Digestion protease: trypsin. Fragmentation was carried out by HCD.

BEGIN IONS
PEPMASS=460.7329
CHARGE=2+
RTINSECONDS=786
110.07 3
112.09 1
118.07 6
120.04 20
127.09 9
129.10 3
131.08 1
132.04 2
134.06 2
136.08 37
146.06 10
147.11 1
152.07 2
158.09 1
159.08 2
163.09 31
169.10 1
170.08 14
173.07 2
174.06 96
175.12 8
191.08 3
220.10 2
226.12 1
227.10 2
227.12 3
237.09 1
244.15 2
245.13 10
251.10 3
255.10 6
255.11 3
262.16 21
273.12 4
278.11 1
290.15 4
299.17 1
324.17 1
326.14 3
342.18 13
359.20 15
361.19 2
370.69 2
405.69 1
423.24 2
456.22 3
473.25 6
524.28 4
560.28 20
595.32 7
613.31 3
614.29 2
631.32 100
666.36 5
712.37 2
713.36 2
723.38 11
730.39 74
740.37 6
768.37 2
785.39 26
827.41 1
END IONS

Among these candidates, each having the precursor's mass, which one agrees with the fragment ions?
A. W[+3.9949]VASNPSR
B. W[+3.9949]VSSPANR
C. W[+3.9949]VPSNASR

Answer: A

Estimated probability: 0.90
Labelled peaks:
* 112.09 = immonium R-NH3
* 131.08 = internal-AS-CO
* 158.09 = y1-NH3+
* 159.08 = internal-AS
* 163.09 = a1+
* 175.12 = y1+
* 290.15 = b2+
* 342.18 = y3-NH3+
* 359.20 = y3+
* 361.19 = b3+
* 456.22 = y4-NH3+
* 473.25 = y4+
* 560.28 = y5+
* 613.31 = y6-H2O+
* 614.29 = y6-NH3+
* 631.32 = y6+
* 712.37 = y7-H2O+
* 713.36 = y7-NH3+
* 730.39 = y7+